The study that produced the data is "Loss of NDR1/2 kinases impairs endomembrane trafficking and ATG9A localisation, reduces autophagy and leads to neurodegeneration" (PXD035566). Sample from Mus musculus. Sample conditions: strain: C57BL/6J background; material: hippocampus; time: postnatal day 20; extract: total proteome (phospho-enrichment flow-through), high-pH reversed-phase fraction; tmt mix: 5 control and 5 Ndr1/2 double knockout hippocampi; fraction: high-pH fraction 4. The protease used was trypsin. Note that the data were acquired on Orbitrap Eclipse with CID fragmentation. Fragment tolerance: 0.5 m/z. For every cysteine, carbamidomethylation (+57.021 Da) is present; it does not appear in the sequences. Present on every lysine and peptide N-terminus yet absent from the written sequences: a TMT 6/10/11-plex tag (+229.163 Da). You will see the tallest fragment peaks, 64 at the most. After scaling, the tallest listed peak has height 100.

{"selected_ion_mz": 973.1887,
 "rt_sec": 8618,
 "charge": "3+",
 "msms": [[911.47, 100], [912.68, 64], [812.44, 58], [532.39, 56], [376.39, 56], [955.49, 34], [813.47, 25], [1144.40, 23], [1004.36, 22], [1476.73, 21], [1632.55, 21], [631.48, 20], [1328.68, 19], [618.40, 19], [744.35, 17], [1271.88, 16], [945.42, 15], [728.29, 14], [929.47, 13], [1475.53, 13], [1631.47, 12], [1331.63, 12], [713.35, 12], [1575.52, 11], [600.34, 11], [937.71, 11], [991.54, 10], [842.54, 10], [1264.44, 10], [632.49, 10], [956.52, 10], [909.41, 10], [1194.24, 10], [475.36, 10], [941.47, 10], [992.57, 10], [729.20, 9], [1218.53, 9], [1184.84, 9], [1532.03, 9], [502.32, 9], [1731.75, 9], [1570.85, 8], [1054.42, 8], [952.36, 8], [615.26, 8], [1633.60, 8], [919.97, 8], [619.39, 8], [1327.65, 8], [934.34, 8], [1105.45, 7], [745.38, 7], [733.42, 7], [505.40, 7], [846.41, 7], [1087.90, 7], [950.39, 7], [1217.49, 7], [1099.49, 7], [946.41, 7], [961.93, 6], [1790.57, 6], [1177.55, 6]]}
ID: GDVVLVVPSDSEADQDAGW[Trp->Kynurenin]LVGVK
Certainty: 90%
PTMs: oxidation to kynurenine on W19; Calculated mass: 2916.5486 Da; Precursor mass error: -1.5 ppm; Residues whose order the peaks leave open: G1-V4, S9-Q15, D16-A17
Fragment assignments:
911.47	b7+
812.44	b6+
532.39	y3+
376.39	y1+
955.49	y16++
813.47	b6+ isotope
1144.40	b20++
1004.36	y17++
631.48	y4+
744.35	y5+
1271.88	b23++
713.35	b5+
600.34	b4+
991.54	y7+
632.49	y4+ isotope
475.36	y2+
1184.84	b21-H2O++
934.34	y6+
745.38	y5+ isotope
1087.90	b19++
1177.55	y9+